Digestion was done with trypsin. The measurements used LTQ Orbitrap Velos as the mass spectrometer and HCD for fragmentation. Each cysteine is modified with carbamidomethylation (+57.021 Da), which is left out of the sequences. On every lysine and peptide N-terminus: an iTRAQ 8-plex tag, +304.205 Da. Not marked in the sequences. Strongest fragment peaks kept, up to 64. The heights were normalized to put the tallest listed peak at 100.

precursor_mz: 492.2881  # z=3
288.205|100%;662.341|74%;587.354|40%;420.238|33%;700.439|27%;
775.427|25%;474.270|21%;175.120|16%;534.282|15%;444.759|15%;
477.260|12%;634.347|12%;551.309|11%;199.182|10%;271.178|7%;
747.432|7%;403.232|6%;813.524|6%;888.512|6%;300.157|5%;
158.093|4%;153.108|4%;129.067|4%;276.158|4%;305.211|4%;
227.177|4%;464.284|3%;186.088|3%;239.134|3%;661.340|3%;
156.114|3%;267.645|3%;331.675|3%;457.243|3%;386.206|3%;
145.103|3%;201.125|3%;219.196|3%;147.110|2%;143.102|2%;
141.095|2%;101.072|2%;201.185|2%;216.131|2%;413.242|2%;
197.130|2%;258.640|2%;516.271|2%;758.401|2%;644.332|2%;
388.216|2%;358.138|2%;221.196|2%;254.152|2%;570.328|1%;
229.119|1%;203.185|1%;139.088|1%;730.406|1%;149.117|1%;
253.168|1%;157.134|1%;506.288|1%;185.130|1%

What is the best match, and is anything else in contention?
N[Deamidated]GGQILIADLR [very high, 99%]

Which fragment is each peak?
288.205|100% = y2;662.341|74% = b4;587.354|40% = y5;420.238|33% = b1;700.439|27% = y6;
775.427|25% = b5;474.270|21% = y4;175.120|16% = y1;534.282|15% = b3;444.759|15% = ?;
477.260|12% = b2;634.347|12% = a4;551.309|11% = ?;199.182|10% = internal-IL-CO;271.178|7% = y2-NH3;
747.432|7% = a5;403.232|6% = y3;813.524|6% = y7;888.512|6% = b6;300.157|5% = internal-IAD;
158.093|4% = y1-NH3;153.108|4% = ?;129.067|4% = ?;276.158|4% = ?;305.211|4% = cleaved tag;
227.177|4% = internal-IL;464.284|3% = ?;186.088|3% = internal-GQ;239.134|3% = ?;661.340|3% = ?;
156.114|3% = ?;267.645|3% = ?;331.675|3% = ?;457.243|3% = y4-NH3;386.206|3% = y3-NH3;
145.103|3% = ?;201.125|3% = internal-DL-CO;219.196|3% = ?;147.110|2% = ?;143.102|2% = ?;
141.095|2% = ?;101.072|2% = Imm-Q;201.185|2% = ?;216.131|2% = ?;413.242|2% = internal-LIAD;
197.130|2% = ?;258.640|2% = ?;516.271|2% = b3-H2O;758.401|2% = b5-NH3;644.332|2% = b4-H2O;
388.216|2% = ?;358.138|2% = ?;221.196|2% = ?;254.152|2% = ?;570.328|1% = y5-NH3;
229.119|1% = internal-DL;203.185|1% = ?;139.088|1% = ?;730.406|1% = ?;149.117|1% = ?;
253.168|1% = ?;157.134|1% = internal-IA-CO;506.288|1% = a3;185.130|1% = internal-IA

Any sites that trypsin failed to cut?
No missed sites.

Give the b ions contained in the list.
b1, b2, b3, b4, b5 and b6.

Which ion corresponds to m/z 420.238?
m/z 420.238 is identified as b1, representing the first residue (N), charge 1+.

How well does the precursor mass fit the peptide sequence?
Expected m/z 492.2892; deviation -2.3 ppm.